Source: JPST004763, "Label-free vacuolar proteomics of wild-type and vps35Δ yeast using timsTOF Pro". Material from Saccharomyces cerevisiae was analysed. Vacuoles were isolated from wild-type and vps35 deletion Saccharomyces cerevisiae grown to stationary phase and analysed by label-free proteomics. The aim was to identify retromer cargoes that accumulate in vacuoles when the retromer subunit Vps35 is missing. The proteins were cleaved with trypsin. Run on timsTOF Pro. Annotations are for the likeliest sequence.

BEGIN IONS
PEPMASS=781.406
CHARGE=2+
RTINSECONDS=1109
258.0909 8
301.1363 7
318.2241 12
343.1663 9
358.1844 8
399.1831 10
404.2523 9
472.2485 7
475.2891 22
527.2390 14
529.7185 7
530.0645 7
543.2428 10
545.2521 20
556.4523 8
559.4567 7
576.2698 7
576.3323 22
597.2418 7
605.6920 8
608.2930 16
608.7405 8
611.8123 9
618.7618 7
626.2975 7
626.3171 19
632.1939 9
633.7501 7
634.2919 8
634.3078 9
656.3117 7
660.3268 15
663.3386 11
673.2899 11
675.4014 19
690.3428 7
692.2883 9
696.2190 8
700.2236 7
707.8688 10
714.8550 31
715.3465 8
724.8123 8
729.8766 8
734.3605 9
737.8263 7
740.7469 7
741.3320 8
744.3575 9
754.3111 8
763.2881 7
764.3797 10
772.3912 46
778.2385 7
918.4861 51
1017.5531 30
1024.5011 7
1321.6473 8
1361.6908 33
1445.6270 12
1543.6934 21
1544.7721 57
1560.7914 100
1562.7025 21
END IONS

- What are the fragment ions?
  404.25 -> y_4+, 475.29 -> y_5+, 576.33 -> y_6+, 675.40 -> y_7+, 918.49 -> y_9+, 1017.55 -> y_10+, 1361.69 -> y_13+, 545.25 -> b_5+, 527.24 -> b_5-H2O+, 626.32 -> b_6-H2O+, 741.33 -> b_7-NH3+, 772.39 -> parent-H2O++

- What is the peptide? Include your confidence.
  SLENTVNEVTASIGK
Match probability: 0.99

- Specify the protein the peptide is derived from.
  Glycogen [starch] synthase isoform 1 (GSY1, P23337), residues 377 to 391.

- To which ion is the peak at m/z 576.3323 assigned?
  The ion y_6+ gives the peak at m/z 576.3323; it corresponds to the last 6 residues (TASIGK), charge 1+.

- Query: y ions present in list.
  y4, y5, y6, y7, y9, y10 and y13.

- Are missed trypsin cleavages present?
  None were missed.